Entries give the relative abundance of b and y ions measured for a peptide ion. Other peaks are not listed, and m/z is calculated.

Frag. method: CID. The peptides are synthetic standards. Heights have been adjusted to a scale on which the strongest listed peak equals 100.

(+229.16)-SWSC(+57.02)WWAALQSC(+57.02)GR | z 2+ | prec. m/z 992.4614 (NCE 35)
317.202=16 [b1+];
392.171=6 [y3+];
431.714=16 [y8++];
479.203=19 [y4+];
503.282=23 [b2+];
590.314=35 [b3+];
607.262=26 [y5+];
617.793=3 [y10++];
697.808=6 [y11++];
720.346=45 [y6+];
741.324=3 [y12++];
750.344=58 [b4+];
791.383=71 [y7+];
834.364=13 [y13++];
862.420=97 [y8+];
936.424=100 [b5+];
1048.499=81 [y9+];
1122.503=65 [b6+];
1193.540=81 [b7+];
1234.579=48 [y10+];
1264.577=77 [b8+];
1377.661=35 [b9+];
1394.609=42 [y11+];
1481.641=58 [y12+];
1505.720=19 [b10+];
1592.752=6 [b11+];
1667.721=29 [y13+];
1809.804=13 [b13+]

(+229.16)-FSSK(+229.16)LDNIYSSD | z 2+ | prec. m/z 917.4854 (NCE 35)
377.239=7 [b1+];
464.271=3 [b2+];
471.172=16 [y4+];
551.303=3 [b3+];
568.839=100 [b6++];
584.256=3 [y5+];
625.861=56 [b7++];
642.338=3 [y9++];
682.403=49 [b8++];
685.854=5 [y10++];
698.299=4 [y6+];
729.370=4 [y11++];
763.935=64 [b9++];
807.451=45 [b10++];
850.967=15 [b11++];
908.561=21 [b4+];
1021.645=5 [b5+];
1136.672=16 [b6+];
1250.714=3 [b7+];
1283.668=1 [y9+];
1363.799=5 [b8+];
1370.700=3 [y10+];
1457.732=7 [y11+];
1526.862=2 [b9+];
1613.894=1 [b10+]

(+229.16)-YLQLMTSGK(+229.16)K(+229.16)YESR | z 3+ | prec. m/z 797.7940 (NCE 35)
262.151=18 [y2+];
391.194=1 [y3+];
393.234=17 [b1+];
456.261=2 [y5++];
506.318=13 [b2+];
554.257=4 [y4+];
634.376=22 [b3+];
634.890=10 [y6++];
663.401=5 [y7++];
706.917=10 [y8++];
740.934=10 [b9++];
747.460=21 [b4+];
757.441=9 [y9++];
822.961=15 [y10++];
878.501=10 [b5+];
879.503=27 [y11++];
911.515=5 [y5+];
919.562=11 [b10++];
943.532=27 [y12++];
979.548=7 [b6+];
1000.074=51 [y13++];
1001.094=17 [b11++];
1065.615=100 [b12++];
1066.580=36 [b7+];
1109.131=39 [b13++];
1123.602=3 [b8+];
1268.773=1 [y6+];
1325.794=2 [y7+];
1412.826=2 [y8+];
1480.860=1 [b9+];
1513.874=2 [y9+]

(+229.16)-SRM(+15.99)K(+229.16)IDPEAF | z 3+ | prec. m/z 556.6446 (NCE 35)
463.219=56 [y4+];
473.303=16 [b2+];
489.302=3 [b4++];
524.797=22 [y7++];
545.844=3 [b5++];
603.357=100 [b6++];
751.924=6 [b9++]

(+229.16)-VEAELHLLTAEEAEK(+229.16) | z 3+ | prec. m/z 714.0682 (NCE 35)
376.276=27 [y1+];
454.756=93 [b6++];
458.281=2 [b2+];
503.766=3 [y7++];
505.318=44 [y2+];
511.298=67 [b7++];
529.318=1 [b3+];
560.308=1 [y8++];
567.840=66 [b8++];
576.355=58 [y3+];
616.850=1 [y9++];
618.363=37 [b9++];
653.882=12 [b10++];
658.361=23 [b4+];
685.380=4 [y10++];
705.398=26 [y4+];
718.403=11 [b11++];
741.922=12 [y11++];
771.445=31 [b5+];
782.925=100 [b12++];
818.443=77 [b13++];
834.441=44 [y5+];
882.964=57 [b14++];
905.478=33 [y6+];
906.483=12 [y14++];
908.504=11 [b6+];
1006.525=39 [y7+];
1021.588=4 [b7+];
1119.609=17 [y8+];
1134.672=3 [b8+];
1232.694=4 [y9+]